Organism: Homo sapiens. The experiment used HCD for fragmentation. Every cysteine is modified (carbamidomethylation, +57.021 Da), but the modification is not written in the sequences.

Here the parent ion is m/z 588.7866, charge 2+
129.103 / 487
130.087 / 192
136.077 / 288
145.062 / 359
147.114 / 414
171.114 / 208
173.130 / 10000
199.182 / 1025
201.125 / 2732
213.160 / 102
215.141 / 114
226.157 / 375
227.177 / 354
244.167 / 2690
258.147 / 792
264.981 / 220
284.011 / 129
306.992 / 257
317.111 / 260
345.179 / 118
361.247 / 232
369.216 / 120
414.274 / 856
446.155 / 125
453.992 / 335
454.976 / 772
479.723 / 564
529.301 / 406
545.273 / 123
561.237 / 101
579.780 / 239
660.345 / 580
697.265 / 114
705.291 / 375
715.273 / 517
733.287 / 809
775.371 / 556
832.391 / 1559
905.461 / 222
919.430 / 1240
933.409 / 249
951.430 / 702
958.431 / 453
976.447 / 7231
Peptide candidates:
1. SLGSGDMDGLPK - 99%
PTMs: none
Formula: C48H81N13O19S
Calculated mass: 1175.5492 Da
Mass error: +8.0 ppm
Intensity explained: 83%
Protein: Single-stranded DNA-binding protein 4 (SSBP4, Q9BWG4)
Position in protein: 329-340
Precursor neutral mass: 1175.559 Da
Residues the ladder does not order: G9-L10
Assignments: 173.130 a2, 976.447 y10, 201.125 b2, 244.167 y2, 832.391 y8, 919.430 y9, 414.274 y4, 258.147 b3, 660.345 y6, 479.723 y10-18^2, 775.371 y7, 129.103 y1-18, 958.431 y10-18, 147.114 y1, 529.301 y5, 226.157 y2-18, 145.062 internal GS, 317.111 internal GSGD, 933.409 b10, 579.780 p-18^2, 171.114 internal LG, 130.087 y1-17, 545.273 y11^2, 345.179 b4